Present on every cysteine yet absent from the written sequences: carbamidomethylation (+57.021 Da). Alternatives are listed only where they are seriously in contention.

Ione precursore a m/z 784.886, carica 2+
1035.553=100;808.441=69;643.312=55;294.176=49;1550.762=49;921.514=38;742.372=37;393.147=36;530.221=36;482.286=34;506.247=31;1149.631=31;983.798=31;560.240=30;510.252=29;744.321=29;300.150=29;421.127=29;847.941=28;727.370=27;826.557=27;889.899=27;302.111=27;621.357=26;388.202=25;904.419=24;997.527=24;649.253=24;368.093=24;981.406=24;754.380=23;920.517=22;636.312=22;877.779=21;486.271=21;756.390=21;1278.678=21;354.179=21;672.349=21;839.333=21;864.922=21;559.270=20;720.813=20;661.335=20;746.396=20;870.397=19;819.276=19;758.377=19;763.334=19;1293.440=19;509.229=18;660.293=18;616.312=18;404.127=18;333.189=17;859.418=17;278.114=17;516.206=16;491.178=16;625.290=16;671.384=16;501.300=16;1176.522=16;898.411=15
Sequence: M[Oxidation]DGTLDIWDLVFK
Certainty: 0.90
Could also be: none close
Modified residues: oxidation on M1
From protein: Dynein axonemal intermediate chain 2 (Dnai2, A2AC93)
Location: 428-440
Protein's organism: Mus musculus
Neutral mass: 1567.757 Da
Order not shown by the fragments: M1-L5, I7-W8, D9-L10, F12-K13
Peak assignments: 294.176 [y2+]; 621.357 [y5+]; 920.517 [y7+]; 1035.553 [y8+]; 649.253 [b6+]; 1176.522 [b10+]; 516.206 [b5-H2O+]; 744.321 [b7-H2O+]

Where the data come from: Sample organism: Mus musculus. Conditions of this sample: material: sperm from caudal epididymis; time: 8 weeks old; multiplexed genotypes: Tmem232 knockout and wild type. Enzyme: trypsin. The data come from timsTOF Pro. Where isotope peaks gave a fragment's charge, it was converted to its singly charged m/z.